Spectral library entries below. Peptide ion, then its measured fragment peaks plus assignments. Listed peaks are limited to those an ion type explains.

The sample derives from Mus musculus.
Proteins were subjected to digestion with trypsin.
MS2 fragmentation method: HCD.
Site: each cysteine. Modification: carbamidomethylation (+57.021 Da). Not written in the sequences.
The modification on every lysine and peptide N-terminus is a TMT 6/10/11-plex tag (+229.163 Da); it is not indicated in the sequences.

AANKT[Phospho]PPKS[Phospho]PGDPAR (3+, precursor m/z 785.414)
112.087 : 6% <immonium R-NH3> | 141.102 : 4% <int(PA-CO)> | 158.093 : 2% <y1-NH3> | 169.097 : 4% <int(PA)> | 175.119 : 28% <y1> | 230.171 : 29% <tag ion> | 273.213 : 2% <a1> | 301.208 : 4% <b1> | 325.199 : 11% <y3-H2O> | 326.183 : 11% <y3-NH3> |
343.210 : 100% <y3> | 372.244 : 2% <b2> | 422.276 : 2% <b4^2> | 463.796 : 26% <b5-H3PO4^2> | 486.289 : 2% <b3> | 612.311 : 17% <y6> | 616.853 : 11% <y10-H3PO4^2> | 617.354 : 15% <y10-H3PO4^2 iso1> | 926.584 : 29% <b5-H3PO4> | 1232.700 : 3% <y10-H3PO4>
P(correct): 0.99

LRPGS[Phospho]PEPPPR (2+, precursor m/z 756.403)
112.088 : 3% <immonium R-NH3> | 175.119 : 8% <y1> | 230.171 : 7% <tag ion> | 255.146 : 3% <y2-NH3> | 272.172 : 3% <y2> | 343.256 : 3% <b1> | 352.199 : 4% <y3-NH3> | 369.225 : 3% <y3> | 449.252 : 8% <y4-NH3> | 466.279 : 100% <y4> |
474.777 : 4% <b7-H3PO4^2> | 482.330 : 7% <b2-NH3> | 499.356 : 11% <b2> | 523.306 : 9% <b8-H3PO4^2> | 692.374 : 15% <y6> | 707.414 : 79% <precursor-H3PO4^2> | 722.452 : 25% <b5-H3PO4> | 915.471 : 3% <y9-H3PO4> | 948.549 : 22% <b7-H3PO4>
P(correct): 0.99

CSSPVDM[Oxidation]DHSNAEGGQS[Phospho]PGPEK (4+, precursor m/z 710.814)
110.072 : 90% <immonium H> | 230.171 : 56% <tag ion> | 301.690 : 62% <y3^2> | 376.277 : 70% <y1> | 378.727 : 15% <y5^2> | 390.202 : 12% <b1> | 413.238 : 16% <y6-H3PO4^2> | 505.319 : 54% <y2> | 546.256 : 12% <b3-H2O> | 564.267 : 46% <b3> |
602.372 : 96% <y3> | 659.396 : 100% <y4> | 738.310 : 14% <b11^2> | 738.812 : 18% <b11^2 iso1> | 760.386 : 13% <b5> | 773.831 : 20% <b12^2> | 875.413 : 14% <b6> | 1073.478 : 21% <b8-CH4SO>
P(correct): 0.99